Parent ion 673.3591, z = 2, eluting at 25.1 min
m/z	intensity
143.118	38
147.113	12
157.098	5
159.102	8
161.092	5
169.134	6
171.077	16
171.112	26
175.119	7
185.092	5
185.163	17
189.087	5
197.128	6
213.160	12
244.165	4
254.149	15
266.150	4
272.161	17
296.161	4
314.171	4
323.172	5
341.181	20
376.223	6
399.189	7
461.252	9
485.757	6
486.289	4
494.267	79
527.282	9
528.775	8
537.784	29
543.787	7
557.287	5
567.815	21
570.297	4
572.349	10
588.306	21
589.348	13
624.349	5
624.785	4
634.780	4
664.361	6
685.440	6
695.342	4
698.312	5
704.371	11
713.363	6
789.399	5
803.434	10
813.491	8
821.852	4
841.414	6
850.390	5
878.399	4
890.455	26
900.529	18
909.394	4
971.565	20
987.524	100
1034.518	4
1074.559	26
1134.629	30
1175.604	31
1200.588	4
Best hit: GITSPSVDKWQK - confident, 99%
Modifications: none; Molecular formula: C60H96N16O19; Monoisotopic mass: 1344.7038 Da; Bond coverage: 8 of 11; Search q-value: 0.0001
Ion assignments: 143.118 [a2]; 147.113 [y1]; 157.098 [internal SP-CO]; 161.092 [internal TS-CO]; 171.077 [internal TS-H2O]; 171.112 [b2]; 185.092 [internal SP]; 189.087 [internal TS]; 244.165 [a3]; 254.149 [b3-H2O]; 272.161 [b3]; 341.181 [b4-H2O]; 399.189 [internal PSVD]; 461.252 [y3]; 485.757 [y8-NH3²⁺]; 494.267 [y8²⁺]; 527.282 [internal PSVDK]; 528.775 [y9-H2O²⁺]; 537.784 [y9²⁺]; 588.306 [y10²⁺]; 589.348 [y4]; 664.361 [parent-H2O²⁺]; 704.371 [y5]; 713.363 [internal PSVDKW]; 803.434 [y6]; 987.524 [y8]; 1074.559 [y9]; 1175.604 [y10]
Further peaks fit a co-eluting peptide: VIYASQITAKPR [z=2] - 175.119 [y1]; 213.160 [b2]; 376.223 [b3]; 572.349 [y5]; 685.440 [y6]; 813.491 [y7]; 900.529 [y8]; 971.565 [y9]; 1134.629 [y10]

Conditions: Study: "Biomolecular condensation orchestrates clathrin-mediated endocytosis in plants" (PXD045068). Origin (species): Arabidopsis thaliana. Sample details: strain: PSB-D; material: cell suspension culture. Protease for the digest: trypsin. Acquisition instrument: Q Exactive.